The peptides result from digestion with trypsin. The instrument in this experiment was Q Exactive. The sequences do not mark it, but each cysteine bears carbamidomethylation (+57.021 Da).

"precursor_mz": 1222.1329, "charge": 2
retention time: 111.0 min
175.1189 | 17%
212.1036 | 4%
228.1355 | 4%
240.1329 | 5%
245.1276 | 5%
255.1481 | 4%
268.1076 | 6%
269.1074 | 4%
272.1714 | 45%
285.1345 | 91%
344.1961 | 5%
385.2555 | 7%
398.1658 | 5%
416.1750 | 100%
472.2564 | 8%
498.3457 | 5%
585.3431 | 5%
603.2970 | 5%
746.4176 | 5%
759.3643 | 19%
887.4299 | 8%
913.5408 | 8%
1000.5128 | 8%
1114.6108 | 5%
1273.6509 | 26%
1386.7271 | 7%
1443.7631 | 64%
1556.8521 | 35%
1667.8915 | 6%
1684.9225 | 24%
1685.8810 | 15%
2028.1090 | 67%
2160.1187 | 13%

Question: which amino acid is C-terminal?
Arginine, i.e. R.

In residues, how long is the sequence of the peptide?
A total of 22 residues.

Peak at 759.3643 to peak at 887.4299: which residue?
The step is 128.0656; glutamine (Q) has residue mass 128.0586 and matches it.

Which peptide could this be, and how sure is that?
FHMPFVQLGLCAEGASSLLIPR, 99%

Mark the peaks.
175.1189 y1
228.1355 internal-VQ
245.1276 internal-PF
255.1481 y2-NH3
269.1074 internal-HM
272.1714 y2
285.1345 b2
344.1961 internal-PFV
385.2555 y3
398.1658 b3-H2O
416.1750 b3
472.2564 internal-PFVQ
498.3457 y4
585.3431 internal-PFVQL
759.3643 b6
887.4299 b7
913.5408 y9
1000.5128 b8
1273.6509 y12
1386.7271 y13
1443.7631 y14
1556.8521 y15
1667.8915 y16-NH3
1684.9225 y16
2028.1090 y19

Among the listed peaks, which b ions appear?
b2, b3, b6, b7 and b8.

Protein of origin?
Enoyl-CoA hydratase/isomerase family protein (MXAN_7157, Q1CWF3), residues 125 to 146.

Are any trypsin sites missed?
Zero missed sites.